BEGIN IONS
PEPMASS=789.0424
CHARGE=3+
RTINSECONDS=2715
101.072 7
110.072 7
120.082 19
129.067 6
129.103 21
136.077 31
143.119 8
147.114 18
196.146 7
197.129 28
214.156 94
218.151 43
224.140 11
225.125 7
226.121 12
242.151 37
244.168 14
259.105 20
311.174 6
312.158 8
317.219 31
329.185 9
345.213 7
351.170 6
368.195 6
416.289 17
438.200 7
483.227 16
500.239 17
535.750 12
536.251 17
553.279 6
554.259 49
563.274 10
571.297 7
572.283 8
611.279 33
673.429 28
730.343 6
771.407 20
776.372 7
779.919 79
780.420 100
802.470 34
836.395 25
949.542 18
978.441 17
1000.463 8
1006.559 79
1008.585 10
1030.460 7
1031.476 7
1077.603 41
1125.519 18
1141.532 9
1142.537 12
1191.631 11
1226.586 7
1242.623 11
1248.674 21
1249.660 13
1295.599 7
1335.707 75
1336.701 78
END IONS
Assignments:
554.259	y9-H2O^2+
611.279	b5
136.077	imm Y
836.395	b7
129.103	y1-H2O
120.082	imm F
147.114	y1
1125.519	y9
500.239	b8^2+
978.441	y8
536.251	b9^2+ M+1
244.168	y2
535.750	b9^2+
1142.537	b10 M+1
1141.532	b10
572.283	y5-H2O
345.213	y3
101.072	imm Q
776.372	y6
1295.599	y11
110.072	imm H
Proposed sequence: HVMGWPQYAAVFSDWNMTPK (95%)
Modifications: none; Precursor error: +9.9 ppm; Source protein: DUF2092 domain-containing protein (C3Y92_06470, A0A4V0YQN3); Position in protein: 231-250; Precursor neutral mass: 2364.105 Da; Residues the ladder does not order: H1-W5, P6-Q7, S13-D14, W15-M17
Likely co-fragmented peptide: QISGNAGFEGSIVVAK (2+), giving y2 218.151, b2 242.151, y3 317.219, b3 329.185, y4 416.289, y7 673.429, y8 802.470, y9 949.542, y10 1006.559, y11 1077.603, y13 1248.674, y14 1335.707

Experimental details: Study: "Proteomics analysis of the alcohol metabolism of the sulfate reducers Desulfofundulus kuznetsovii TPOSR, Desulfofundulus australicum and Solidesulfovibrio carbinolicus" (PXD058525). Recorded for this sample: material: cells; genotype: wild type; treatment: electron donor: methanol; dose: 20 mM; medium: sulfate basal medium with cobalt and vitamin B12; time: mid-exponential phase. For digestion, trypsin was used. Acquired on Orbitrap Exploris 480 with HCD.